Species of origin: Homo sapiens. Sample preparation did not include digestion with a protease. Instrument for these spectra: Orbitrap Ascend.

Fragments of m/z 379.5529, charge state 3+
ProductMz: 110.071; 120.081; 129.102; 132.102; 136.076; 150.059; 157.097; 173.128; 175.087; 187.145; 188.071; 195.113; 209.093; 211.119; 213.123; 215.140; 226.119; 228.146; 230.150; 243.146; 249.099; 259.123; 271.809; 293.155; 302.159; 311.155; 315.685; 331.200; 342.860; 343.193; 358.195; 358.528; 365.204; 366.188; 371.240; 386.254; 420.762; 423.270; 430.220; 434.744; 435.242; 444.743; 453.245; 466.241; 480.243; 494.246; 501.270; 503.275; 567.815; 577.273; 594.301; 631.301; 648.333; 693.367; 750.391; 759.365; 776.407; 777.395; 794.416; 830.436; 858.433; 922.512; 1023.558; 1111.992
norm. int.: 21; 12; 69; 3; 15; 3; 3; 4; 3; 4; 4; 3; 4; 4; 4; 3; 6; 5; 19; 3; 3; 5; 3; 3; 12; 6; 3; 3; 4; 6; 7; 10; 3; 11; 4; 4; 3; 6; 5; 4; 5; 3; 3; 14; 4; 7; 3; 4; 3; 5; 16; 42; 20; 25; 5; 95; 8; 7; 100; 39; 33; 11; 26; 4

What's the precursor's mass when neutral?
1135.637 Da, where the mass equals 3 times (m/z − 1.00728).

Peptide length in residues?
Residues: 9.

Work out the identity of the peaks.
{"imm(Y)": 136.076, "a2": 187.145, "b2": 215.140, "internal TKT": 331.200, "y7-17(2+)": 453.245, "y3": 466.241, "y8-18(2+)": 503.275, "y4-17": 577.273, "y4": 594.301, "y5": 693.367, "y6-18": 776.407, "y6-17": 777.395, "y6": 794.416, "y7": 922.512, "y8": 1023.558}

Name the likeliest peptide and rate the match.
ITKTVQQRY
Estimated probability: 0.99
Likely also present: ARHEHQVM[Oxidation]L (3+, m/z 379.53): y1 132.102, b2 228.146, b3 365.204, b4 494.246, b6 759.365, b7 858.433